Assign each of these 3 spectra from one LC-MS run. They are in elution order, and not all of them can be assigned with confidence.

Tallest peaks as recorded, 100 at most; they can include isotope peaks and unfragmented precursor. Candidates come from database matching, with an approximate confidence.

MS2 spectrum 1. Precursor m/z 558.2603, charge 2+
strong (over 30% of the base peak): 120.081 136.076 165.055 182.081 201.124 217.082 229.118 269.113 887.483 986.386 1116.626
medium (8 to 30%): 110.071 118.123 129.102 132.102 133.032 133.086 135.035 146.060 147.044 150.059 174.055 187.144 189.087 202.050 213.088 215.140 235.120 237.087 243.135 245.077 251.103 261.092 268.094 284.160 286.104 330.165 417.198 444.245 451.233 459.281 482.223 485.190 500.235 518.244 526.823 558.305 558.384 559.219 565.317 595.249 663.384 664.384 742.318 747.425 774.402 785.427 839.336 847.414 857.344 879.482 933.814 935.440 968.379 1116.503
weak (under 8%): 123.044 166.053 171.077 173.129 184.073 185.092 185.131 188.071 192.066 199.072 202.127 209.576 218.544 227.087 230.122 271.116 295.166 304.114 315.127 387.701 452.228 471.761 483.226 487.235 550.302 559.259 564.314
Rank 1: LTDTSLTDSY [fairly high]
Peak identities: [(136.076, "Imm-Y"), (182.081, "y1"), (187.144, "a2"), (215.140, "b2"), (251.103, "y2-H2O"), (269.113, "y2"), (286.104, "internal-DTS-H2O"), (304.114, "internal-DTS"), (330.165, "b3"), (417.198, "internal-DTSL"), (485.190, "y4"), (500.235, "b5-H2O"), (518.244, "b5"), (847.414, "b8")]

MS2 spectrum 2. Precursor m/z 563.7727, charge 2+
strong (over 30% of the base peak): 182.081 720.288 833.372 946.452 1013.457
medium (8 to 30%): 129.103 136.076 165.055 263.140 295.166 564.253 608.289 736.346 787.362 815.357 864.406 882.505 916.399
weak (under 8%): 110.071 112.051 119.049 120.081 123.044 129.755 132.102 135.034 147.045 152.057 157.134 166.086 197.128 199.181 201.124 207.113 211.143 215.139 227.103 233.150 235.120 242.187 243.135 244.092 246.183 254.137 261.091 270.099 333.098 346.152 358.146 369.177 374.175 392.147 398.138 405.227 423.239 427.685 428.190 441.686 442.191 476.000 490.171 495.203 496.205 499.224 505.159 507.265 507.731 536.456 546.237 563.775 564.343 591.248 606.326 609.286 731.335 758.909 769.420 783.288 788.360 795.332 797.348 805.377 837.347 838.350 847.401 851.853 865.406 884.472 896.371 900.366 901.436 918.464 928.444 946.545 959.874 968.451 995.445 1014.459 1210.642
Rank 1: HPEMIQQML [fairly high]
Peak identities: [(110.071, "Imm-H"), (132.102, "y1"), (235.120, "b2"), (263.140, "y2"), (346.152, "b3-H2O"), (374.175, "y3-NH3"), (495.203, "b4"), (496.205, "b4 iso1"), (563.775, "p(2+)"), (608.289, "b5"), (736.346, "b6"), (864.406, "b7"), (865.406, "b7 iso1"), (995.445, "b8")]
Another precursor seems to contribute: KSDEMELLY/2 at m/z 564.27, with y1 182.081, y2 295.166, b5 591.248, b6 720.288, b7 833.372, b8 946.452

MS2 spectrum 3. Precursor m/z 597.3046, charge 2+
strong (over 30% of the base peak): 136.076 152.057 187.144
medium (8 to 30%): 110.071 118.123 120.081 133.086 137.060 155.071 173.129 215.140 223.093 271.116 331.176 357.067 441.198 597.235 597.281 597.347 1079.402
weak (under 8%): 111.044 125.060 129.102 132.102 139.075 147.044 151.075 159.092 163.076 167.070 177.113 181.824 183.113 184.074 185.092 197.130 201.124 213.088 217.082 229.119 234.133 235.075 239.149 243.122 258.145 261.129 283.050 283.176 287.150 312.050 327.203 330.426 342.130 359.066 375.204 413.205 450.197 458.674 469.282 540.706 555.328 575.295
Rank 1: not identified

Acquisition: Organism: Homo sapiens. Recorded for this sample: material: primary tumor tissue (rectum); clinical group: rectum adenocarcinoma; extract: HLA class I peptides (W6/32 immunoprecipitation). The peptides were not produced by a protease digestion step. Recorded on Orbitrap Ascend.